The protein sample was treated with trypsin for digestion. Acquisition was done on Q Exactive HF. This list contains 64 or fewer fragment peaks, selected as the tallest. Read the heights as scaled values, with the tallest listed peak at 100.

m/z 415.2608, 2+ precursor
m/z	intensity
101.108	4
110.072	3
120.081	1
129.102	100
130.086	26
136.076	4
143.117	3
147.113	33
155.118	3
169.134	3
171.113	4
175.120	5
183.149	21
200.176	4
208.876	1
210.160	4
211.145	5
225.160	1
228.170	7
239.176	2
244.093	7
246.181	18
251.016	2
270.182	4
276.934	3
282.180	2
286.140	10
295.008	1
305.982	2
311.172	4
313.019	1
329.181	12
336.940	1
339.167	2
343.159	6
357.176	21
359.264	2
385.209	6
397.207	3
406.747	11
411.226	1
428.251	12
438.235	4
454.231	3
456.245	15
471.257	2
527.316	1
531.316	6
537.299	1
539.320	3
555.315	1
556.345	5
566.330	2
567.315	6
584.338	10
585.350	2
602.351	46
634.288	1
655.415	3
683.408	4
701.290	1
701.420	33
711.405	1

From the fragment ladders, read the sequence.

Neutral mass 828.507 Da (precursor m/z 415.2608, 2+).

Take water plus a proton (19.018) as the start and read the y series from the C-terminus:
y1 147.113: +128.095 = K
y2 246.181: +99.068 = V
y3 359.264: +113.083 = L/I
y5 531.316: +172.052 = possibly D + G (order not shown)
y6 602.351: +71.035 = A
y7 701.420: +99.069 = V
Remainder from the last y ion to MH+: 128.09 = K

Here is the b series, read from the N-terminus and starting from a proton (1.007):
b2 228.170: +227.163 = possibly K + V (order not shown)
b? 471.257: +243.087 = possibly D + Q, or E + N, or G + W (order not shown)
b? 584.338: +113.081 = L/I
b? 683.408: +99.070 = V
Last b -> MH+ - H2O (whole peptide): 128.10 = K

That gives KVA[172.052]LVK; these steps do not settle the rest. Each L may be isoleucine.

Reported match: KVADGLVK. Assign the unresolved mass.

Gap 172.052 -> DG (172.048)
The peptide's calculated mass is 828.507 Da.

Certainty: confident
Identified fragments: 101.108 = a1, 129.102 = y1-H2O, 130.086 = y1-NH3, 143.117 = VA-CO internal, 147.113 = y1, 171.113 = VA internal, 200.176 = a2, 210.160 = b2-H2O, 211.145 = b2-NH3, 228.170 = b2, 244.093 = ADG internal, 246.181 = y2, 270.182 = GLV internal, 282.180 = b3-NH3, 286.140 = VAD internal, 343.159 = VADG internal, 357.176 = ADGL internal, 359.264 = y3, 385.209 = DGLV internal, 397.207 = b4-NH3, 406.747 = precursor-NH3++, 454.231 = b5-NH3, 471.257 = b5, 531.316 = y5, 556.345 = a6, 566.330 = b6-H2O, 567.315 = b6-NH3, 584.338 = b6, 602.351 = y6, 655.415 = a7, 683.408 = b7, 701.420 = y7